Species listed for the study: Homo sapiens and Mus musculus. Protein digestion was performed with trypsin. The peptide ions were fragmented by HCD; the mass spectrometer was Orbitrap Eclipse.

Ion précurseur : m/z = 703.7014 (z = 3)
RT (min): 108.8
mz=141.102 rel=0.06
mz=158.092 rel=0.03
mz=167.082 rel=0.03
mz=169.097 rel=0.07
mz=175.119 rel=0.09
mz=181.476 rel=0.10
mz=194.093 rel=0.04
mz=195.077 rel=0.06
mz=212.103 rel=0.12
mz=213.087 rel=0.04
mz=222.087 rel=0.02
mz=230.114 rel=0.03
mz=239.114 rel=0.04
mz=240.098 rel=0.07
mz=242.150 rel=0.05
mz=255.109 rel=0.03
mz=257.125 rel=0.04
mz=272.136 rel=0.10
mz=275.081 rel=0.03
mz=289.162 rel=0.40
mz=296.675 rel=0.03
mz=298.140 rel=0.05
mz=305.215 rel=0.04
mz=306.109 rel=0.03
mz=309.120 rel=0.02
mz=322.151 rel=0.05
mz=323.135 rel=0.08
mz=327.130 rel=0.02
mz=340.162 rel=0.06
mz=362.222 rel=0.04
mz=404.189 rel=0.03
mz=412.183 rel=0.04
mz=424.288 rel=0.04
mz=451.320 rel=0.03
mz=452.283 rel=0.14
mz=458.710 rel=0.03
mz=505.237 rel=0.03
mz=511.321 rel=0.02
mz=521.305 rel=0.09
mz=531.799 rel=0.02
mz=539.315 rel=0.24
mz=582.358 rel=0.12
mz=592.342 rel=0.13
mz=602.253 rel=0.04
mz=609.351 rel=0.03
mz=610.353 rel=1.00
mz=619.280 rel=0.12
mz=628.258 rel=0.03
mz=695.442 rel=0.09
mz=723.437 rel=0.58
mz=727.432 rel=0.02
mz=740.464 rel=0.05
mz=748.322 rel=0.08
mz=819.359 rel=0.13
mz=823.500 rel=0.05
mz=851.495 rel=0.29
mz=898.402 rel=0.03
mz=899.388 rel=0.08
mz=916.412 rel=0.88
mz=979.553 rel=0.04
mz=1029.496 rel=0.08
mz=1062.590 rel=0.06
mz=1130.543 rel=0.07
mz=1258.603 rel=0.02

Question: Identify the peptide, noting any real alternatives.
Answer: (+304.21)-FSALQQTLPAENTDNR
Confidence in the match: 99%

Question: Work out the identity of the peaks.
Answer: 175.119 is y1; 289.162 is y2; 404.189 is y3; 505.237 is y4; 619.280 is y5; 748.322 is y6; 819.359 is y7; 916.412 is y8; 458.710 is y8^2; 1029.496 is y9; 1130.543 is y10; 1258.603 is y11; 452.283 is b1; 539.315 is b2; 610.353 is b3; 723.437 is b4; 851.495 is b5; 979.553 is b6; 158.092 is y1-NH3; 272.136 is y2-NH3; 602.253 is y5-NH3; 898.402 is y8-H2O; 899.388 is y8-NH3; 521.305 is b2-H2O; 592.342 is b3-H2O; 1062.590 is b7-H2O; 424.288 is a1; 511.321 is a2; 582.358 is a3; 695.442 is a4; 823.500 is a5; 141.102 is internal-PA-CO; 169.097 is internal-PA; 212.103 is internal-QT-H2O; 230.114 is internal-QT; 242.150 is internal-LQ; 257.125 is internal-QQ; 298.140 is internal-PAE; 412.183 is internal-PAEN; 628.258 is internal-PAENTD; 305.215 is cleaved tag

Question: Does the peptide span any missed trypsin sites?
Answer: The peptide contains none.